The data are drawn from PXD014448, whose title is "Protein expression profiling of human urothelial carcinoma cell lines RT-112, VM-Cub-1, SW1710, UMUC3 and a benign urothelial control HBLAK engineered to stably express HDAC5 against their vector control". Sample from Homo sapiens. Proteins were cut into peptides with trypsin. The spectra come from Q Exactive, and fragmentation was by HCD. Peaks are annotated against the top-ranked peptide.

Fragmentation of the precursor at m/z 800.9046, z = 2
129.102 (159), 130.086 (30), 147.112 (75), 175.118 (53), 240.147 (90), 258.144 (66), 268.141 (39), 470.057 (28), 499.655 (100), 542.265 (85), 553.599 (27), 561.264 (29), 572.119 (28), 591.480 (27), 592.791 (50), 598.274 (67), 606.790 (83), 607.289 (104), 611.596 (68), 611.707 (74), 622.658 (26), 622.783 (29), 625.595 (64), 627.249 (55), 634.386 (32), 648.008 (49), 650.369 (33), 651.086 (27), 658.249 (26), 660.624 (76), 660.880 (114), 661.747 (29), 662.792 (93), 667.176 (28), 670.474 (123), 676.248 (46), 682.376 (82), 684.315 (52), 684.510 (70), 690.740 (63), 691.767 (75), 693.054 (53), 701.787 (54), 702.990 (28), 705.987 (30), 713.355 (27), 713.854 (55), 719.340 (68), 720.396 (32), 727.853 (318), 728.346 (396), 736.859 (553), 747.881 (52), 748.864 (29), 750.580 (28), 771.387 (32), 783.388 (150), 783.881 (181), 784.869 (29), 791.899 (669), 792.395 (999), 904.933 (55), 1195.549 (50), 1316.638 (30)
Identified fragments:
y1: 147.112
y10: 1316.638
b4: 542.265
b9(2+): 606.790
b11(2+): 727.853
y1-H2O: 129.102
y1-NH3: 130.086
y2-H2O: 258.144
b2-NH3: 268.141
b9-NH3: 1195.549
b9-NH3(2+): 598.274
b11-NH3(2+): 719.340
precursor-H2O(2+): 791.899
precursor-NH3(2+): 792.395
b9(2+) 13C: 607.289
Sequence: QREQQRQEELEK, probability 90%
Matched intensity: 44%; Bond coverage: 4 of 11; Neutral mass: 1599.795 Da; Order taken from the database: Q1-R2, E3-Q4, Q5-E9, L10-E11